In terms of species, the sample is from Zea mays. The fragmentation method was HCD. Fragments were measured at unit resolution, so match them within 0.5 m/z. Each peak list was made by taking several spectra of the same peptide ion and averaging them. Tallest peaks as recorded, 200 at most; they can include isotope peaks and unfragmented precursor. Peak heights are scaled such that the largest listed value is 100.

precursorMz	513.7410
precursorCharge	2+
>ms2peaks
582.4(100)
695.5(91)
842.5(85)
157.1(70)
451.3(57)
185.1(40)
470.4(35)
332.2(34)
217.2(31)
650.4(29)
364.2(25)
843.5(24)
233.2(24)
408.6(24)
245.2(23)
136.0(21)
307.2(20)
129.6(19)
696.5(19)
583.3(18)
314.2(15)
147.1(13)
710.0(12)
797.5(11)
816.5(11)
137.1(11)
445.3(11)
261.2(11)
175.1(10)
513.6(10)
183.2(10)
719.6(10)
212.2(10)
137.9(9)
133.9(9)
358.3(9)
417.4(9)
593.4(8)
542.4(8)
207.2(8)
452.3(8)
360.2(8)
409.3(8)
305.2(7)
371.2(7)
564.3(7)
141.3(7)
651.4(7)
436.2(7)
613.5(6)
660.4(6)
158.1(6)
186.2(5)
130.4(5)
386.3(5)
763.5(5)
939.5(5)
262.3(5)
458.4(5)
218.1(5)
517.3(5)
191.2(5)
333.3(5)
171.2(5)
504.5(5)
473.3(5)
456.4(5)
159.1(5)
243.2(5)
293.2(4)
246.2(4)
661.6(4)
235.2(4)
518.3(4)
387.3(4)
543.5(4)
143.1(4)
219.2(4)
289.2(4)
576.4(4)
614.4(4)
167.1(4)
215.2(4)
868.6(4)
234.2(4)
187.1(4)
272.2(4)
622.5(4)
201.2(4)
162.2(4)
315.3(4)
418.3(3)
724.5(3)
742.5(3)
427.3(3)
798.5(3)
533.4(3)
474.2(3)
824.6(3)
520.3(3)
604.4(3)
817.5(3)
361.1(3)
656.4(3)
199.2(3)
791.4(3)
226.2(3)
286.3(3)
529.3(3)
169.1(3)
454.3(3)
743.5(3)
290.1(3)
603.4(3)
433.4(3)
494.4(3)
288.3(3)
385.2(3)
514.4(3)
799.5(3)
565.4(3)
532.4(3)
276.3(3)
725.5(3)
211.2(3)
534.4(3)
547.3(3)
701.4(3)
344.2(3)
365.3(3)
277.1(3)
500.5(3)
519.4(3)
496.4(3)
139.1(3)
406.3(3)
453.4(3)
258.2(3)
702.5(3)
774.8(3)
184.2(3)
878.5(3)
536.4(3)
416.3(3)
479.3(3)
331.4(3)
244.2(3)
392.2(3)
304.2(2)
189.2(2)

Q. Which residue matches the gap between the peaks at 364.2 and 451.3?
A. The residue mass of serine (S) is 87.0, which matches the gap of 87.1.

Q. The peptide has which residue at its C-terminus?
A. K, lysine.

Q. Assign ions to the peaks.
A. y1 = 147.1 | a2 = 157.1 | b2-18 = 167.1 | b2 = 185.1 | y4-18^2 = 217.2 | a3 = 304.2 | y2 = 307.2 | b3-18 = 314.2 | b3 = 332.2 | y3 = 364.2 | y3 isotope = 365.3 | a4 = 417.4 | b4-18 = 427.3 | b4 = 445.3 | y4 = 451.3 | y4 isotope = 452.3 | y8^2 = 470.4 | y5-18 = 564.3 | b5 = 576.4 | y5 = 582.4 | y5 isotope = 583.3 | y6 = 695.5 | y6 isotope = 696.5 | y7 = 842.5 | y7 isotope = 843.5 | y8 = 939.5

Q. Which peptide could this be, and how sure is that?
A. SPFLMSGC[Carbamidomethyl]K
Reliability: 99%

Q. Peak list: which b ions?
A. b2, b3, b4 and b5.

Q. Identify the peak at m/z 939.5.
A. The peak at m/z 939.5 is the ion y8, which here means the last 8 residues (PFLMSGCK), charge 1+.